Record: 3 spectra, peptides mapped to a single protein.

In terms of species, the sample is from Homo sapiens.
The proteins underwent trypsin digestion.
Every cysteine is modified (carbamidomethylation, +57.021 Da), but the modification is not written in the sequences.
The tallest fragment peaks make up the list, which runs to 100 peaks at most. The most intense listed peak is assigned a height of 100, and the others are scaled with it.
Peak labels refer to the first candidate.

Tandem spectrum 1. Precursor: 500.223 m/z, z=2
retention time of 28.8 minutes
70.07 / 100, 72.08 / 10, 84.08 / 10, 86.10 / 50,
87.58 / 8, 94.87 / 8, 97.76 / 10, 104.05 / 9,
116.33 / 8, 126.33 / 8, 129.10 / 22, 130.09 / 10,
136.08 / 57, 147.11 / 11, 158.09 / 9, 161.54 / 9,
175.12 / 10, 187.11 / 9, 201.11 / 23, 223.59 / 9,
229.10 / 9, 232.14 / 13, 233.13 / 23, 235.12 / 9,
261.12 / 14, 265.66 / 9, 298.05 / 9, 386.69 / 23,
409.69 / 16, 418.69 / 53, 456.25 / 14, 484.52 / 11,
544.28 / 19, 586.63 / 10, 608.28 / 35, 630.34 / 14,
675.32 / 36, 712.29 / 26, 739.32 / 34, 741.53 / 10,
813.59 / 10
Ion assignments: 175.12 is y1 +R | 232.14 is y2 +G | 608.28 is y5 +TM[+15.9949]Q | 739.32 is y6 +M | 418.69 is y7^2 +P | 261.12 is b2 +YP | 158.09 is y1-NH3 | 544.28 is y5-CH4SO | 675.32 is y6-CH4SO | 386.69 is y7-CH4SO^2 | 409.69 is y7-H2O^2 | 233.13 is a2 | 201.11 is internal PM-CO | 229.10 is internal PM | 70.07 is immonium P | 104.05 is immonium M | 136.08 is immonium Y
Proposed peptides:
- YPMTM[+15.9949]QGR: high, 95%

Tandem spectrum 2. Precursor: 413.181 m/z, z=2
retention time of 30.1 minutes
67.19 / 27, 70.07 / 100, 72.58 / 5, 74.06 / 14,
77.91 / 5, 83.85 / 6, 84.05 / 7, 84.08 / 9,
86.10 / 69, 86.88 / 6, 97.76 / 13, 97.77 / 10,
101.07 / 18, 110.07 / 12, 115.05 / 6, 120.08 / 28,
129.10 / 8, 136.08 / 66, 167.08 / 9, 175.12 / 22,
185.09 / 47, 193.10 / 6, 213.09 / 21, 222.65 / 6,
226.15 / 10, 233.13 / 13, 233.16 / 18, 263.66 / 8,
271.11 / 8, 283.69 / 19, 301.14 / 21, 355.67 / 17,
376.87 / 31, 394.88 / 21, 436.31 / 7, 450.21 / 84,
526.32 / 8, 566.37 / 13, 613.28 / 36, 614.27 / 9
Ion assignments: 175.12 is y1 +R | 450.21 is y4 +GSM | 613.28 is y5 +Y | 355.67 is y6^2 +P | 213.09 is b2 +DP | 185.09 is a2 | 70.07 is immonium P | 136.08 is immonium Y
Proposed peptides:
- DPYGSMR: high, 95%

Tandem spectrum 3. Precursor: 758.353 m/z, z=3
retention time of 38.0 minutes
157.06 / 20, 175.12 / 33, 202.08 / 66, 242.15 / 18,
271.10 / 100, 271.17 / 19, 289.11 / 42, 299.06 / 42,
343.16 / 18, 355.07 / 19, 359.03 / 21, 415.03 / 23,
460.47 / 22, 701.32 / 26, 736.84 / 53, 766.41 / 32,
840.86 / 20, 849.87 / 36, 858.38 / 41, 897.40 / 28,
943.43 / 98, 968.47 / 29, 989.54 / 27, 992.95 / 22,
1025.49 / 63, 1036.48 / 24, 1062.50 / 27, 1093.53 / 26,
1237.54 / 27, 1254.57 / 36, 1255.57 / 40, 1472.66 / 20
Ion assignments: 175.12 is y1 +R | 766.41 is y6 | 968.47 is y8 +SD | 1025.49 is y9 +G | 1254.57 is y11 +ND | 701.32 is y12^2 +F | 1472.66 is y13 +A | 736.84 is y13^2 | 858.38 is y15^2 +QD | 943.43 is y17^2 +GI | 992.95 is y18^2 +V | 1036.48 is y19^2 +S | 202.08 is b2 +SN | 289.11 is b3 +S | 1237.54 is y11-NH3 | 849.87 is y15-NH3^2 | 271.10 is b3-H2O | 242.15 is internal IQ | 1255.57 is y11 M+1
Proposed peptides:
- SNSVGIQDAFNDGSDSTFQKR: very high, 99%

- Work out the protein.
  AT-rich interactive domain-containing protein 1A (ARID1A, O14497).